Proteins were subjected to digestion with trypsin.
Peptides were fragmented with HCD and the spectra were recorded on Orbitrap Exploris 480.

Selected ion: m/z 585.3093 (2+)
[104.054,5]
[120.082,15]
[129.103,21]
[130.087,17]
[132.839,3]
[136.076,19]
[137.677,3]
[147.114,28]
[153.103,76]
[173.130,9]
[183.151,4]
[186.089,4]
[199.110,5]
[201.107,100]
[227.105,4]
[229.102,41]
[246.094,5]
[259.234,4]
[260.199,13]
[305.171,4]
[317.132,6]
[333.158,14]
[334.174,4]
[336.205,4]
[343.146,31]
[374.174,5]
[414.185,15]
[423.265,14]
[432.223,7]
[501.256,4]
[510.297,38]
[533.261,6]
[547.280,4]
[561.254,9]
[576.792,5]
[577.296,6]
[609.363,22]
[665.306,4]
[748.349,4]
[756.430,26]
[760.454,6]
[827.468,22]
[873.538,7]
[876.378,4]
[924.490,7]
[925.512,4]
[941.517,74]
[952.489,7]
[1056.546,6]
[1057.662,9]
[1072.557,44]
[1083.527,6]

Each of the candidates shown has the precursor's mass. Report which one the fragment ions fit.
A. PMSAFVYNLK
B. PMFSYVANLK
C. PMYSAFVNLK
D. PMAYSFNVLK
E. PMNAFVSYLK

PMNAFVSYLK, choice E.

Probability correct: 99%
Fragment ions: immonium M (104.054), immonium F (120.082), y1-H2O (129.103), y1-NH3 (130.087), immonium Y (136.076), y1 (147.114), int. NA (186.089), a2 (201.107), b2 (229.102), int. MN (246.094), y2 (260.199), int. MNA (317.132), int. NAF (333.158), b3 (343.146), b4 (414.185), y3 (423.265), y4 (510.297), a5 (533.261), b5 (561.254), precursor-NH3^2 (576.792), precursor-NH3^2 13C (577.296), y5 (609.363), y6 (756.430), y7 (827.468), y8-NH3 (924.490), y8 (941.517), y9 (1072.557)